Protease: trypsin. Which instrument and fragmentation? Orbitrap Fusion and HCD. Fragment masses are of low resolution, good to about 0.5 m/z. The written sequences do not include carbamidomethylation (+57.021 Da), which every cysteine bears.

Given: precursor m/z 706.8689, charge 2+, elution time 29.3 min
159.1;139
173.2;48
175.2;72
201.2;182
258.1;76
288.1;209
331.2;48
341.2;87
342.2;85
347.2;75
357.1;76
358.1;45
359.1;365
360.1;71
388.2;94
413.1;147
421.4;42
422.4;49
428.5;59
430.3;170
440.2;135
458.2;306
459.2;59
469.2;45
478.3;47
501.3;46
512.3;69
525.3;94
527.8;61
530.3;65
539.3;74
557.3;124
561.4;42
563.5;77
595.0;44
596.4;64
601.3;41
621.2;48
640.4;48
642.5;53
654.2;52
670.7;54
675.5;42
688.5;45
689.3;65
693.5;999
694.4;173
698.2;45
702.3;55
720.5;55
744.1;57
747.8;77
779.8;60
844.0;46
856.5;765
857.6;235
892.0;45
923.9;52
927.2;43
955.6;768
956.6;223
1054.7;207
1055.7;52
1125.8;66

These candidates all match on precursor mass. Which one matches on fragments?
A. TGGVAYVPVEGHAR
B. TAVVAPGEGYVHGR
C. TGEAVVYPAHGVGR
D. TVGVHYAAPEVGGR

C = TGEAVVYPAHGVGR. Matching b and y ions: 4 for A, 6 for B, 21 for C and 5 for D.

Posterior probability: 99%
Matched peaks: 159.1 = b2 | 175.2 = y1 | 288.1 = b3 | 341.2 = b4-H2O | 347.2 = y7 2+ | 359.1 = b4 | 360.1 = b4 isotope | 388.2 = y4 | 430.3 = a5 | 440.2 = b5-H2O | 458.2 = b5 | 459.2 = b5 isotope | 478.3 = y9 2+ | 525.3 = y5 | 527.8 = y10 2+ | 539.3 = b6-H2O | 557.3 = b6 | 563.5 = y11 2+ | 596.4 = y6 | 693.5 = y7 | 694.4 = y7 isotope | 720.5 = b7 | 856.5 = y8 | 857.6 = y8 isotope | 955.6 = y9 | 956.6 = y9 isotope | 1054.7 = y10 | 1055.7 = y10 isotope | 1125.8 = y11